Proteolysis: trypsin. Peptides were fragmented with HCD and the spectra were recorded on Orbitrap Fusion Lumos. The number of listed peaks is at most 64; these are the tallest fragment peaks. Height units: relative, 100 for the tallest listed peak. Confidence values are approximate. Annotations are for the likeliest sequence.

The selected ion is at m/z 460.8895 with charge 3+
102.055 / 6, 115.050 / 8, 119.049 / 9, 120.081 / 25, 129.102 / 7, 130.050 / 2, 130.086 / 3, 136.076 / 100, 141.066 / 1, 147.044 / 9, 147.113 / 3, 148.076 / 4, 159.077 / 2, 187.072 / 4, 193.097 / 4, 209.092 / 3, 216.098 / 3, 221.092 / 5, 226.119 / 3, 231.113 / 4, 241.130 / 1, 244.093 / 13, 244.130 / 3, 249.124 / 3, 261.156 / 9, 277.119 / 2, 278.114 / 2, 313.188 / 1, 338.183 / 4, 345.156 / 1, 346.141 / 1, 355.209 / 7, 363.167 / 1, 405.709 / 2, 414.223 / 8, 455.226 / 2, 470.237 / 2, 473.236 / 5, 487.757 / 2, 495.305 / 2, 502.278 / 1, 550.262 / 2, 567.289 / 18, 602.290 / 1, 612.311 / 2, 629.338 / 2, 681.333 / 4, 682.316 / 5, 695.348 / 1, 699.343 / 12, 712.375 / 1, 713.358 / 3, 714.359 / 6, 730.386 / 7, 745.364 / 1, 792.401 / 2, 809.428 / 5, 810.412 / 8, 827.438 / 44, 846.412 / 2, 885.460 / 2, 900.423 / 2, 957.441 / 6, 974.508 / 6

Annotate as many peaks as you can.
- 102.055: imm E
- 115.050: internal GG
- 120.081: imm F
- 129.102: y1-H2O
- 130.086: y1-NH3
- 136.076: imm Y
- 147.113: y1
- 159.077: internal GE-CO
- 187.072: internal GE
- 193.097: a2
- 221.092: b2
- 244.093: internal GGE
- 244.130: y2-NH3
- 249.124: internal EF-CO
- 261.156: y2
- 277.119: internal EF
- 278.114: b3
- 355.209: internal PTR
- 405.709: y7-NH3 2+
- 414.223: y7 2+
- 455.226: y4-H2O
- 470.237: internal TRPD
- 473.236: y4
- 487.757: y8 2+
- 502.278: internal FPTR
- 567.289: internal PTRPD
- 612.311: y5-NH3
- 629.338: y5
- 681.333: internal PTRPDN
- 712.375: y6-H2O
- 713.358: y6-NH3
- 730.386: y6
- 809.428: y7-H2O
- 810.412: y7-NH3
- 827.438: y7
- 974.508: y8

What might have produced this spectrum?
  YGGEFPTRPDNK	0.99

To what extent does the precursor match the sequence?
The m/z should be 460.8896 in theory, so the error is -0.2 ppm.

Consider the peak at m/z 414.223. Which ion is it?
At m/z 414.223: y7 2+, corresponding to the last 7 residues (PTRPDNK), charge 2+.

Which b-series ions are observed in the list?
b2 and b3.

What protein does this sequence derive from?
Tyrosinase copper-binding domain-containing protein (O3P69_004988, A0AAW0UDF1), residues 277 to 288; it is shared, with other genes numbering 3.